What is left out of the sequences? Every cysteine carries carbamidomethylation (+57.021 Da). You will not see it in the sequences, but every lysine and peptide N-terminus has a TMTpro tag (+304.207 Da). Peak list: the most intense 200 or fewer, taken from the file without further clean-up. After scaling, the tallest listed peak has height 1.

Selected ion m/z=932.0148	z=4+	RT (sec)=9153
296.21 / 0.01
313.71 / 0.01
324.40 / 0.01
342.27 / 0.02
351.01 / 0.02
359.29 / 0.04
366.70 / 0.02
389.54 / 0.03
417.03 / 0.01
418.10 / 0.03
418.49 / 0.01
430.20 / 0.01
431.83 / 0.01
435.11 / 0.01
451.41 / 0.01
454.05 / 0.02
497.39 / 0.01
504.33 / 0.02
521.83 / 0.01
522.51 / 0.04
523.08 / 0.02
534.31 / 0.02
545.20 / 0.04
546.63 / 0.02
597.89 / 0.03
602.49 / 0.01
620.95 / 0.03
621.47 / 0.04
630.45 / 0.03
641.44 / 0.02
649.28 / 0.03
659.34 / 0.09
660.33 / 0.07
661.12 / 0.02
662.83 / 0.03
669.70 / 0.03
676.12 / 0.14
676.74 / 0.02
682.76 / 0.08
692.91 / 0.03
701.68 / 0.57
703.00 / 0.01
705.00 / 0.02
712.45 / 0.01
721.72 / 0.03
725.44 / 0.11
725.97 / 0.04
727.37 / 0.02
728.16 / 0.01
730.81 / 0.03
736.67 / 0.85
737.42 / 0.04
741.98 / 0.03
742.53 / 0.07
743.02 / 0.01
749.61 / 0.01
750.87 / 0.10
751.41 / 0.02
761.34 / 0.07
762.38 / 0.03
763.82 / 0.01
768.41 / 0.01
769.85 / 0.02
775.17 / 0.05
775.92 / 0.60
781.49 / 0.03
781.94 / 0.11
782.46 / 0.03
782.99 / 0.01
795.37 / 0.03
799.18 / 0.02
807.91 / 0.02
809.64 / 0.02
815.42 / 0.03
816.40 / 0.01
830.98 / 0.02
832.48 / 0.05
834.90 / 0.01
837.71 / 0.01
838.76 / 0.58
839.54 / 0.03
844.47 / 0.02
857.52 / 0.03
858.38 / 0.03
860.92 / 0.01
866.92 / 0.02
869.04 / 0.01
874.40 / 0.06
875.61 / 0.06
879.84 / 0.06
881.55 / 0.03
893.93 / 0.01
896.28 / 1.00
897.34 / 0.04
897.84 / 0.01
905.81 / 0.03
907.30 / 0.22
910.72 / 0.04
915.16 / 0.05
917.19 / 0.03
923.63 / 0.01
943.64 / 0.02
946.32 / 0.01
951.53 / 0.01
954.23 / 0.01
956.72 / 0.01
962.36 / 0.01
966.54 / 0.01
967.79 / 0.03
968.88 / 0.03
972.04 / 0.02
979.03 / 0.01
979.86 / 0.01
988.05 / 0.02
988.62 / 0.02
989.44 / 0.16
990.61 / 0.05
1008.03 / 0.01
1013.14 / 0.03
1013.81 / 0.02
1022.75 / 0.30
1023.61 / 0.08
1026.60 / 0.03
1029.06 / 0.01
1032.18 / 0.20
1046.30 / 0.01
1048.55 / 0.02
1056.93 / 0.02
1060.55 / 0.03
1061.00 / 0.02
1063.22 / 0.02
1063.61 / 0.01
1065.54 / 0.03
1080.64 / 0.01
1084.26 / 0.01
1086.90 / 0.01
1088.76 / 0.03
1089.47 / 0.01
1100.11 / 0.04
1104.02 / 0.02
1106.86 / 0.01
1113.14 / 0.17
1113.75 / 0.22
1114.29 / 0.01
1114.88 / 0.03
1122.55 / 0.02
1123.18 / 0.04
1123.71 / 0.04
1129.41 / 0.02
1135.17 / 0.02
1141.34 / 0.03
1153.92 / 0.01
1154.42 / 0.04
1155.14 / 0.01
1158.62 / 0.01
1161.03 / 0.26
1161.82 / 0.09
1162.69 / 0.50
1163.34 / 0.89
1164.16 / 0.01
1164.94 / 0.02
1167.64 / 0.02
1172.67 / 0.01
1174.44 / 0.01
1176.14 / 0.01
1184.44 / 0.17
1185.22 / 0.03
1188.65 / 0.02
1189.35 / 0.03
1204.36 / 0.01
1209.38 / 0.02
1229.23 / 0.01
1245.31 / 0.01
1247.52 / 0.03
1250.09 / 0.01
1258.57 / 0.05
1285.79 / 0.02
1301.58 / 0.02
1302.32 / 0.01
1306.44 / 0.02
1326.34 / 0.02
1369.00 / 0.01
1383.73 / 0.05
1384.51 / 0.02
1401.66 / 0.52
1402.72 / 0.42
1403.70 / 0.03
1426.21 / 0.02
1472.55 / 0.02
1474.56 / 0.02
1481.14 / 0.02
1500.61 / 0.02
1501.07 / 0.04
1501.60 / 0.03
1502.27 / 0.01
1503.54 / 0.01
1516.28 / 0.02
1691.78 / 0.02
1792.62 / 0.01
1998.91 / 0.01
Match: LERPLVNLPLLLDPSSYVPDTVDLTDDALAR (confident, 99%)
Modifications: only the fixed ones
Chemical formula: C161[13C]7H275N39[15N]2O53
Calculated monoisotopic mass: 3724.0259 Da
Error: +1.1 ppm
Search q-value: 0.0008
Source protein: 4'-phosphopantetheine phosphatase (Pank4, Q80YV4)
Taxon: Mus musculus
Residues the ladder does not order: L1-L10, P14-S16, P19-T21, T25-A28, L29-R31
Ion assignments: [(896.28, "b13(2+)"), (838.76, "b12(2+)"), (701.68, "y13(2+)"), (1401.66, "y13"), (1162.69, "b18(2+)"), (1402.72, "y13 isotope"), (1022.75, "b16-H2O(2+)"), (1113.14, "b17(2+)"), (989.44, "y9"), (725.44, "b10(2+)"), (781.94, "b11(2+)"), (750.87, "y14(2+)"), (761.34, "y7"), (874.40, "y8"), (990.61, "y9 isotope"), (1383.73, "y13-H2O"), (832.48, "y15(2+)"), (359.29, "y3"), (1088.76, "y10"), (762.38, "y7 isotope"), (1500.61, "y14")]

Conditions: Material from Mus musculus was analysed. Digestion was done with trypsin. The spectra come from Orbitrap Eclipse, and fragmentation was by CID. Fragments were measured at unit resolution, so match them within 0.5 m/z.